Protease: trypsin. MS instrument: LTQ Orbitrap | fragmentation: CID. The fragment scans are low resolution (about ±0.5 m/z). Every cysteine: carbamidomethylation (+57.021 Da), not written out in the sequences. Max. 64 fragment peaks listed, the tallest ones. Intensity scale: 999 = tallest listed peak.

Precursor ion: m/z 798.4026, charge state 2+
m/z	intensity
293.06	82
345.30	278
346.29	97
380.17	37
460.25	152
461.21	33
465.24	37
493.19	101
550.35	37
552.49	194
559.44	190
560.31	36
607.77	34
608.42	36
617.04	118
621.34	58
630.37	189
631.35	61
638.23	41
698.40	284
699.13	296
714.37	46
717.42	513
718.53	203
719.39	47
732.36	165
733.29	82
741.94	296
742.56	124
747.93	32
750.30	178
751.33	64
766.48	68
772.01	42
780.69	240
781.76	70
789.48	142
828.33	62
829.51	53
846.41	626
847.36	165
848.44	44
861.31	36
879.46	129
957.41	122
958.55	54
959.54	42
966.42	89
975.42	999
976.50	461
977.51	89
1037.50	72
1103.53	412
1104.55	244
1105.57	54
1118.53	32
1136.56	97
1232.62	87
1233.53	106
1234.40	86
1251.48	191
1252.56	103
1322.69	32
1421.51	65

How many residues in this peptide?
Residues: 14.

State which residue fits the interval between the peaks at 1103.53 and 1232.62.
Taking the difference yields 129.09, in agreement with glutamate (E), residue mass 129.04.

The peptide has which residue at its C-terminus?
Arginine [R].

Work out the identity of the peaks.
- 345.30: y3+
- 460.25: y4+
- 559.44: y5+
- 630.37: y6+
- 717.42: y7+
- 846.41: y8+
- 975.42: y9+
- 1103.53: y10+
- 552.49: y10++
- 1232.62: y11+
- 617.04: y11++
- 698.40: y12++
- 741.94: y13++
- 493.19: b4+
- 621.34: b5+
- 750.30: b6+
- 879.46: b7+
- 966.42: b8+
- 1037.50: b9+
- 1136.56: b10+
- 1251.48: b11+
- 1322.69: b12+
- 828.33: y8-H2O+
- 957.41: y9-H2O+
- 607.77: y11-H2O++
- 732.36: b6-H2O+
- 861.31: b7-H2O+
- 1118.53: b10-H2O+
- 1233.53: b11-H2O+
- 465.24: a4+
- 789.48: prec-H2O++
- 461.21: y4+ 13C
- 560.31: y5+ 13C
- 631.35: y6+ 13C
- 718.53: y7+ 13C
- 751.33: b6+ 13C
- 847.36: y8+ 13C
- 958.55: y9-H2O+ 13C
- 976.50: y9+ 13C
- 1104.55: y10+ 13C
- 1234.40: b11-H2O+ 13C
- 1252.56: b11+ 13C

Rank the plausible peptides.
ISYEKEESAVDAVR
Probability correct: 0.99

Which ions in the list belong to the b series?
b4, b5, b6, b7, b8, b9, b10, b11 and b12.

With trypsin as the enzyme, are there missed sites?
Total missed: 1 (after K5).

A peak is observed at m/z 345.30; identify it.
m/z 345.30 corresponds to y3+, i.e. the last 3 residues (AVR), charge 1+.

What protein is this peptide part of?
Polyadenylate-binding protein (Tb09.211.2150, Q38DU2), residues 141 to 154.